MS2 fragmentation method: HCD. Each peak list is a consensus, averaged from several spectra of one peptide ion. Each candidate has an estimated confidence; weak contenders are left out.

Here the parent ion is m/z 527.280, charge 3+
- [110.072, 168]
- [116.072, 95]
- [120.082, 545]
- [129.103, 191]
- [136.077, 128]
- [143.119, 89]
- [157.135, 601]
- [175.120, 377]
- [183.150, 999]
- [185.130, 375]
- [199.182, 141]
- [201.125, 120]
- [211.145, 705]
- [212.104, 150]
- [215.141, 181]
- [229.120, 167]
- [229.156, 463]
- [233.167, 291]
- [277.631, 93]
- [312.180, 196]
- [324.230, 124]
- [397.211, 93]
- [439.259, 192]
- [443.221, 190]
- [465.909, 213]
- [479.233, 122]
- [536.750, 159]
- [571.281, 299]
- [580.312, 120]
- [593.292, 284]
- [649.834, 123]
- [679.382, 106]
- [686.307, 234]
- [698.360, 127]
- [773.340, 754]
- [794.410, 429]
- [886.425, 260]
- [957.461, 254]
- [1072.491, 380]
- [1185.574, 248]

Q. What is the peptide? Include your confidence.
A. {"IAPLLDALSDQMHR": 0.99}

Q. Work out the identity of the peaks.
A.
183.15,PL-CO internal
773.34,y6
211.15,PL internal
157.14,a2
1072.49,y9
175.12,y1
185.13,b2
571.28,y4
593.29,y10 2+
886.43,y7
957.46,y8
1185.57,y10
686.31,y5
465.91,y12 3+
312.18,y2
439.26,PLLD internal
443.22,y3
110.07,imm H
229.12,LD internal
536.75,y9 2+
698.36,y12 2+
324.23,PLL internal
649.83,y11 2+
479.23,y8 2+
201.13,LS internal
277.63,y4-NH3 2+